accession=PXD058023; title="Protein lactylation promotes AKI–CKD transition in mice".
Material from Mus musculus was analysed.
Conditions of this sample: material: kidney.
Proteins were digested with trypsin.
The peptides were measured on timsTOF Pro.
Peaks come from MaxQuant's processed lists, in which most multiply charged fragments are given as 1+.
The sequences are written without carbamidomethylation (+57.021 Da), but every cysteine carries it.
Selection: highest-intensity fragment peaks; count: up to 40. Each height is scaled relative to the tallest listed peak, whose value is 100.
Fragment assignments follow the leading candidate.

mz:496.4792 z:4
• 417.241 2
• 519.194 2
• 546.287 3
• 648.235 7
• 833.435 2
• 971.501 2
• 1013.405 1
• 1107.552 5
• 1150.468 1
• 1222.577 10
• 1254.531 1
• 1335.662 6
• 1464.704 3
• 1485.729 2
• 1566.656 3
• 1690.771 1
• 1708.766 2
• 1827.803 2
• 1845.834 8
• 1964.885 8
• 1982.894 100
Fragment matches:
y3	417.241
y4	546.287
y6	833.435
y8	1107.552
y9	1222.577
y10	1335.662
y11	1464.704
y13	1708.766
y14	1845.834
b4	519.194
b5	648.235
b8	1013.405
b9	1150.468
b12	1566.656
y13-H2O	1690.771
precursor	1982.894
Peptide: HHEDEIDHHSK(+72.02)EIER (confidence 90%)
Modified residues: lactylation on K11
Molecular formula: C82H123N27O31
Precursor mass error: -0.1 ppm
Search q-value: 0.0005
Protein's organism: Mus musculus
Order taken from the database: E3-D4, S10-K11, I13-R15